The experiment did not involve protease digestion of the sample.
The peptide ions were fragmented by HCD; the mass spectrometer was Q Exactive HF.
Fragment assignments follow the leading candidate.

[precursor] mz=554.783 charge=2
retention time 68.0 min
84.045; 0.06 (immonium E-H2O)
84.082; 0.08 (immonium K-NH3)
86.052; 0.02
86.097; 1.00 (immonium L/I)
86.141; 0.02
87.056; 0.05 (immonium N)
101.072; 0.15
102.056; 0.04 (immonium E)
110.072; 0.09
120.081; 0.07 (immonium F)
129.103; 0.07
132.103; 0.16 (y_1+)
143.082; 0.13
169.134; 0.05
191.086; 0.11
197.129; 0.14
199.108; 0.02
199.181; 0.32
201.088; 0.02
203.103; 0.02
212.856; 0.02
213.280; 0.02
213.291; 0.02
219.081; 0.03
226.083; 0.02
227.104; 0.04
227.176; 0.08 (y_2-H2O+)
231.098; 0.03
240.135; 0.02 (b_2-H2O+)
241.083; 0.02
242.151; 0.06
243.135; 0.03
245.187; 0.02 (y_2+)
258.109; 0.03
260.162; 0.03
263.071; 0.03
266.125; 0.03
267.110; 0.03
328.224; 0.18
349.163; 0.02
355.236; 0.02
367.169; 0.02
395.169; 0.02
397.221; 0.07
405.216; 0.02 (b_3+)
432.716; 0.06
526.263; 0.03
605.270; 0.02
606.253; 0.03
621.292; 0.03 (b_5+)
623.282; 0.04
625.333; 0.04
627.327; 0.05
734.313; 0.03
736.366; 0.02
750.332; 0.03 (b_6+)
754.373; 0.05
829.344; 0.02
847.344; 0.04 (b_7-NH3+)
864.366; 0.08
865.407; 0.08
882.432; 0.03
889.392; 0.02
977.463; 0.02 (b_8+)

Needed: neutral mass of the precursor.
That works out to 1107.551 Da: (m/z − 1.00728) × 2.

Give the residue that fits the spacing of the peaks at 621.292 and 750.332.
Measured gap 129.040 versus residue mass 129.043: a match to glutamate (E).

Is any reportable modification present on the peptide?
No, nothing to report.

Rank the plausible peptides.
KEFSEENIL
P(correct): 99%

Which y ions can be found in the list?
y1 and y2.

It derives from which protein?
Regulator of G-protein signaling 12 (RGS12, O14924), residues 735 to 743.

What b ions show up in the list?
b3, b5, b6 and b8.

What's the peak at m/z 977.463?
m/z 977.463 is due to b_8+, that is, the first 8 residues (KEFSEENI), charge 1+.